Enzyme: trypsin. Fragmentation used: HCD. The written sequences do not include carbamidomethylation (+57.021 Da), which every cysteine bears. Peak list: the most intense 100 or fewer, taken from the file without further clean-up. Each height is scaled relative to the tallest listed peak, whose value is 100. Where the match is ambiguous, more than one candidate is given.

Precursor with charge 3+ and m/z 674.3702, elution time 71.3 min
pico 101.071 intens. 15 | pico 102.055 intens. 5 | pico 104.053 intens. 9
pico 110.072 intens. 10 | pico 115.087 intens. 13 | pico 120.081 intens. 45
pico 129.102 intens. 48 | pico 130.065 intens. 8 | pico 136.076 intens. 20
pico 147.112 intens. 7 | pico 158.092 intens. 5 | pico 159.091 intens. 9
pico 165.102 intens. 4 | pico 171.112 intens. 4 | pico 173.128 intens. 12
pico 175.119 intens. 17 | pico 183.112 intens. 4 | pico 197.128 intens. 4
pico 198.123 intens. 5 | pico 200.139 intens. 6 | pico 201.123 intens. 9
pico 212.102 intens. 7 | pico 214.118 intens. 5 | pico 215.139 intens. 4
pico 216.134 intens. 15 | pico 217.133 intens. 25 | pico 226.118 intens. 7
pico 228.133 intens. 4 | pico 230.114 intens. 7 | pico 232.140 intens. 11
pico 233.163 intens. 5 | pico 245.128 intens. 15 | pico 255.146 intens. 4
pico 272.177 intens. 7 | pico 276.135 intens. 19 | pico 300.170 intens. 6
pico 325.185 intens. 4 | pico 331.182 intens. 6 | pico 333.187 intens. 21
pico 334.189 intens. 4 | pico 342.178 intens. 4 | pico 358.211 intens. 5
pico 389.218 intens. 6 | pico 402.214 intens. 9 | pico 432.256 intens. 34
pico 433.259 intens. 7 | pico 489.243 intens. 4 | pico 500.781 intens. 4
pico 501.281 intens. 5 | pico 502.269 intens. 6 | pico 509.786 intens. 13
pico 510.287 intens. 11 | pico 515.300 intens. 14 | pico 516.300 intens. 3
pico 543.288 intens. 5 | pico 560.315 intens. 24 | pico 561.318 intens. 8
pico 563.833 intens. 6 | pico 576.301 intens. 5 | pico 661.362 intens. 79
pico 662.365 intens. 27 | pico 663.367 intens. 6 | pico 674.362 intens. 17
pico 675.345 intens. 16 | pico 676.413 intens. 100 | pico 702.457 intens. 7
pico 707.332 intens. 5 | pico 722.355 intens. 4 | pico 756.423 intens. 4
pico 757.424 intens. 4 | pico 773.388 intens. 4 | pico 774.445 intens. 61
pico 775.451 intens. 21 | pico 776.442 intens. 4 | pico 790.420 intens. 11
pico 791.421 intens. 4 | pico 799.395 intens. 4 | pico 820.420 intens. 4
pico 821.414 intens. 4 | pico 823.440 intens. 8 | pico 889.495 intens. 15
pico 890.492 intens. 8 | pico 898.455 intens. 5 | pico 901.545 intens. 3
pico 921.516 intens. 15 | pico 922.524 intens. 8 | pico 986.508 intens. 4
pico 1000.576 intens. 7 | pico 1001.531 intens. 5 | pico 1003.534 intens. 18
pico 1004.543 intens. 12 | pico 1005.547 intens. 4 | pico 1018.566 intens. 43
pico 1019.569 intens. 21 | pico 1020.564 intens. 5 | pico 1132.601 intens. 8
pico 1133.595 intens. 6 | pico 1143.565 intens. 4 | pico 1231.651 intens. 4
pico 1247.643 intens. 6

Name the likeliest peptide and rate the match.
SKWIFQVNPFLTQVTGR
Match probability: 98%
Other candidates: n/a

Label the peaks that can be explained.
m/z 175.12: y1 +R
m/z 232.14: y2 +G
m/z 333.19: y3 +T
m/z 432.26: y4 +V
m/z 560.32: y5 +Q
m/z 661.36: y6 +T
m/z 331.18: y6²⁺
m/z 774.45: y7 +L
m/z 921.52: y8 +F
m/z 1018.57: y9 +P
m/z 509.79: y9²⁺
m/z 1132.60: y10 +N
m/z 216.13: b2 +SK
m/z 402.21: b3 +W
m/z 515.30: b4 +I
m/z 790.42: b6 +FQ
m/z 889.50: b7 +V
m/z 1003.53: b8 +N
m/z 502.27: b8²⁺
m/z 1247.64: b10 +PF
m/z 158.09: y1-NH3
m/z 543.29: y5-NH3
m/z 757.42: y7-NH3
m/z 1001.53: y9-NH3
m/z 500.78: y9-H2O²⁺
m/z 501.28: y9-NH3²⁺
m/z 198.12: b2-H2O
m/z 773.39: b6-NH3
m/z 986.51: b8-NH3
m/z 173.13: int. VT-CO
m/z 183.11: int. VT-H2O
m/z 197.13: int. LT-H2O
m/z 200.14: int. QV-CO
m/z 201.12: int. VT
m/z 212.10: int. NP
m/z 214.12: int. VN
m/z 215.14: int. LT
m/z 217.13: int. PF-CO
m/z 228.13: int. QV
m/z 230.11: int. TQ
m/z 245.13: int. PF
m/z 272.18: int. WI-CO
m/z 276.14: int. FQ
m/z 300.17: int. WI
m/z 342.18: int. QVN
m/z 358.21: int. PFL
m/z 389.22: int. IFQ
m/z 489.24: int. FQVN
m/z 101.07: imm. Q
m/z 120.08: imm. F
m/z 159.09: imm. W
m/z 334.19: y3+i
m/z 433.26: y4+i
m/z 510.29: y9²⁺+i
m/z 516.30: b4+i
m/z 561.32: y5+i
m/z 662.37: y6+i
m/z 663.37: y6+2i
m/z 775.45: y7+i
m/z 791.42: b6+i
m/z 890.49: b7+i
m/z 922.52: y8+i
m/z 1004.54: b8+i
m/z 1005.55: b8+2i
m/z 1019.57: y9+i
m/z 1020.56: y9+2i
m/z 1133.60: y10+i

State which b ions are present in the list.
b2, b3, b4, b6, b7, b8 and b10.